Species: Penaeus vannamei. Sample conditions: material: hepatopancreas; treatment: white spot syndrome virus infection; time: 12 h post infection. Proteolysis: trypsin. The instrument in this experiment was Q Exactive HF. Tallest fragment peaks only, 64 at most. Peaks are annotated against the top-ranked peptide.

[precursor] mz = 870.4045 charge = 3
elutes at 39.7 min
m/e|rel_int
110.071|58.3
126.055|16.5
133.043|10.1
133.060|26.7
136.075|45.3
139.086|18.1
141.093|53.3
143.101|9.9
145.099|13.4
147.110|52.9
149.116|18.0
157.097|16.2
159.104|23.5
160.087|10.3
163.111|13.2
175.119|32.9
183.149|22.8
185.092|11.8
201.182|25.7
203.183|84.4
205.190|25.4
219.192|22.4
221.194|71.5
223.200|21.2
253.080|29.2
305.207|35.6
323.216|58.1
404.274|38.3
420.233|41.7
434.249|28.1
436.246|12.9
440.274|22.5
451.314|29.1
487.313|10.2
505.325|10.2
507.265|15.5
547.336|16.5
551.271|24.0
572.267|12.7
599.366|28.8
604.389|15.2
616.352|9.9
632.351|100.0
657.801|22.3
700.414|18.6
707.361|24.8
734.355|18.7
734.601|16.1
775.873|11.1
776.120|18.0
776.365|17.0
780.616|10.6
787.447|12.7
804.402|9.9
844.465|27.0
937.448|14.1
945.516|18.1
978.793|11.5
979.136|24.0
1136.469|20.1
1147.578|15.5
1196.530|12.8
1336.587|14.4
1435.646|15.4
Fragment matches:
| m/z | ion |
|---|---|
| 175.119 | y_1+ |
| 632.351 | y_5+ |
| 804.402 | y_7+ |
| 1196.530 | y_10+ |
| 434.249 | b_1+ |
| 547.336 | b_2+ |
| 707.361 | b_3+ |
| 572.267 | b_7++ |
| 657.801 | b_9++ |
| 110.071 | immonium H |
| 133.043 | immonium C(cam) |
| 136.075 | immonium Y |
Likeliest peptide: [iTRAQ8plex]-ELC[Carbamidomethyl]PSHDGNVNN[Deamidated]YGDPFNVR (about even, 40%); or [iTRAQ8plex]-ELC[Carbamidomethyl]PSHDGNVN[Deamidated]NYGDPFNVR (less likely, 35%)
Too few site-determining ions to place the modification firmly.
Precursor neutral mass: 2608.192 Da